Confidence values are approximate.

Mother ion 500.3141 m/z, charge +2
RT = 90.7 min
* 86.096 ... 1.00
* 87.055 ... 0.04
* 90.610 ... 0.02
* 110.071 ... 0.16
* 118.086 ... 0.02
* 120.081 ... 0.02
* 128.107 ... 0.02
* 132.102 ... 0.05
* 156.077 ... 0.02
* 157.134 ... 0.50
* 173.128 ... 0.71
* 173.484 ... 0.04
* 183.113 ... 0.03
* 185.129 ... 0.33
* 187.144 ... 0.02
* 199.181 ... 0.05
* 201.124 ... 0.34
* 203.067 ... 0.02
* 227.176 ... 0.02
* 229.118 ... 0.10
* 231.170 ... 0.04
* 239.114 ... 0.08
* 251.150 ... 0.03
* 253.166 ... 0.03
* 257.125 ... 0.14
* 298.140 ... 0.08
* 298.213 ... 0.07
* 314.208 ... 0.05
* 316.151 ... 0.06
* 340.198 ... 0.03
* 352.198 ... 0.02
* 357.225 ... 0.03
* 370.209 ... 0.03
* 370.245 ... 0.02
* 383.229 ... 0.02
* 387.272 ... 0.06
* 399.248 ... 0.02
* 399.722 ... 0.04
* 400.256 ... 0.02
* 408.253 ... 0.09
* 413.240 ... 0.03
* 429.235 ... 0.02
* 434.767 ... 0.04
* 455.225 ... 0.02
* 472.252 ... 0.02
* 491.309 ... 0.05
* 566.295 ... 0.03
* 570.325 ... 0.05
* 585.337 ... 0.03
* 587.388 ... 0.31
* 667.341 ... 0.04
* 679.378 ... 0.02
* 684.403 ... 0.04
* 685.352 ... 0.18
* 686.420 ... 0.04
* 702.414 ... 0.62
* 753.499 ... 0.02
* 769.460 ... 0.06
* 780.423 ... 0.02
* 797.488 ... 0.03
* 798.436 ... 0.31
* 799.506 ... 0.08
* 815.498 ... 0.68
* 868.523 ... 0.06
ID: ALLDSLRVL
P(correct): 99%
Modified residues: none
Chemical formula: C45H82N12O13
Calculated monoisotopic mass: 998.6124 Da
Backbone bonds with an ion: 6 of 8
Protein's organism: Homo sapiens
Order not fixed by the main ion series: A1-L2, S5-L6
Peak identities: 132.102 [y1] | 231.170 [y2] | 387.272 [y3] | 587.388 [y5] | 702.414 [y6] | 815.498 [y7] | 408.253 [y7²⁺] | 185.129 [b2] | 298.213 [b3] | 413.240 [b4] | 769.460 [b7] | 868.523 [b8] | 434.767 [b8²⁺] | 370.245 [y3-NH3] | 684.403 [y6-H2O] | 797.488 [y7-H2O] | 399.248 [y7-H2O²⁺] | 157.134 [a2] | 491.309 [precursor-H2O²⁺] | 199.181 [internal-LL-CO] | 203.067 [internal-DS] | 227.176 [internal-LL] | 229.118 [internal-LD] | 298.140 [internal-LDS-H2O] | 316.151 [internal-LDS] | 357.225 [internal-SLR] | 429.235 [internal-LLDS] | 472.252 [internal-DSLR] | 86.096 [imm(L/I)]
Likely co-fragmented peptide: SIIGRLLEV (2+), giving 118.086 [y1] | 201.124 [b2] | 314.208 [b3] | 686.420 [y6] | 753.499 [b7] | 799.506 [y7]

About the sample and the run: Source organism: Homo sapiens. Sample conditions: run type: fraction series; strain: SK-N-MC expressing HLA-A*02:01; material: cells; health: Ewing sarcoma; treatment: interferon gamma; dose: 100 IU/mL; time: 24 h; extract: HLA class I peptides (bb7.2 immunoprecipitation); fraction: 2. No protease was added before measurement. Acquisition details: instrument Orbitrap Fusion, fragmentation HCD.